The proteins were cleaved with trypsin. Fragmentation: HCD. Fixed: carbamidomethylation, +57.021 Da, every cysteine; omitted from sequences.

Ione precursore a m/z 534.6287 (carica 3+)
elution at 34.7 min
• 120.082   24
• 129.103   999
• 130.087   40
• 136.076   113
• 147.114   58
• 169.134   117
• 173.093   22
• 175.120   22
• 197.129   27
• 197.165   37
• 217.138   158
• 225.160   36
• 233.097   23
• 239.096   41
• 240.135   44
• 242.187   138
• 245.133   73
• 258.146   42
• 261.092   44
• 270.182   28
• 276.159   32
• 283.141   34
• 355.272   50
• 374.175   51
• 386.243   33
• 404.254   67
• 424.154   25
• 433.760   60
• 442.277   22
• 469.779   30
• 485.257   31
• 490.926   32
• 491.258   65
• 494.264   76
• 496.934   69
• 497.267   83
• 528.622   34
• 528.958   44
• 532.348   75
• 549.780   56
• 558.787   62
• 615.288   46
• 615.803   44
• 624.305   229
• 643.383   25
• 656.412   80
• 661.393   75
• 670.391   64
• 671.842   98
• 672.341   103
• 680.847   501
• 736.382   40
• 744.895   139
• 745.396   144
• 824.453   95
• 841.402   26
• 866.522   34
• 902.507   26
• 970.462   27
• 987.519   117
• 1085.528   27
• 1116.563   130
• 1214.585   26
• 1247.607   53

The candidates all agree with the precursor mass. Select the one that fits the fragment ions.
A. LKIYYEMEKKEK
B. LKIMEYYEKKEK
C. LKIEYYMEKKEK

Best fit: B

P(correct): 99%
Explained peaks:
129.103	y1-H2O
130.087	y1-NH3
136.076	immonium Y
147.114	y1
169.134	b3-H2O 2+
217.138	IM-CO internal
225.160	b2-NH3
233.097	ME-CO internal
242.187	b2
245.133	IM internal
258.146	y2-H2O
261.092	ME internal
276.159	y2
355.272	b3
374.175	IME internal
386.243	y3-H2O
404.254	y3
424.154	MEY internal
485.257	y7-H2O 2+
494.264	y7 2+
496.934	y11 3+
497.267	y11 3+ 13C
528.622	precursor-H2O 3+
528.958	precursor-H2O 3+ 13C
532.348	y4
549.780	y8-H2O 2+
558.787	y8 2+
624.305	y9 2+
643.383	y5-H2O
661.393	y5
671.842	y10-H2O 2+
672.341	y10-NH3 2+
680.847	y10 2+
736.382	y11-NH3 2+
744.895	y11 2+
745.396	y11 2+ 13C
824.453	y6
987.519	y7
1116.563	y8
1247.607	y9